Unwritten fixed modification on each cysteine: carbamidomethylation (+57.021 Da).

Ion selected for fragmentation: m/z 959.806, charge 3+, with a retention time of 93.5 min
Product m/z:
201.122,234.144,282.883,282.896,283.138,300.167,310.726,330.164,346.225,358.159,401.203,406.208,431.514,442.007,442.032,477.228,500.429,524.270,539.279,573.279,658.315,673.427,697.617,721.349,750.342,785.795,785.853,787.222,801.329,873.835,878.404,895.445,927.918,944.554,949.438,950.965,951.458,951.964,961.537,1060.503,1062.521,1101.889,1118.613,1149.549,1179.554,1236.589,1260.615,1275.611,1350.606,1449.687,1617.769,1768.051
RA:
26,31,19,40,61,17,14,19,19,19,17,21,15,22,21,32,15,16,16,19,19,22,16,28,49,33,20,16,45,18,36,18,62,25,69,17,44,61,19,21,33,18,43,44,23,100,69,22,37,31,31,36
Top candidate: ISPSHPPSPTSATPANVSSLAQCINESK - 0.90
Elemental formula: C121H197N35O44S
Bonds covered: 12 of 27
From protein: Protein FAM83H-like (fam83ha, A0A671XJY7)
Protein's organism: Sparus aurata
Order not shown by the fragments: I1-S2, P3-S11, A12-T13, P14-A15, N16-V17, C23-I24, N25-E26, S27-K28
Annotated peaks: 201.122 = b2, 234.144 = y2, 283.138 = int(PAN), 477.228 = y4, 573.279 = y5-NH3, 750.342 = y6, 878.404 = y7, 895.445 = y17(2+), 949.438 = y8, 1062.521 = y9, 1149.549 = y10, 1236.589 = y11, 1260.615 = b13, 1449.687 = y13, 1617.769 = y15

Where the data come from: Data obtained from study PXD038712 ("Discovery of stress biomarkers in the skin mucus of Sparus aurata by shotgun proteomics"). This one is from Sparus aurata. Sample conditions: material: skin mucus; treatment: hypoxia. Cleaved with trypsin. The mass spectrometer used for acquisition was Q Exactive.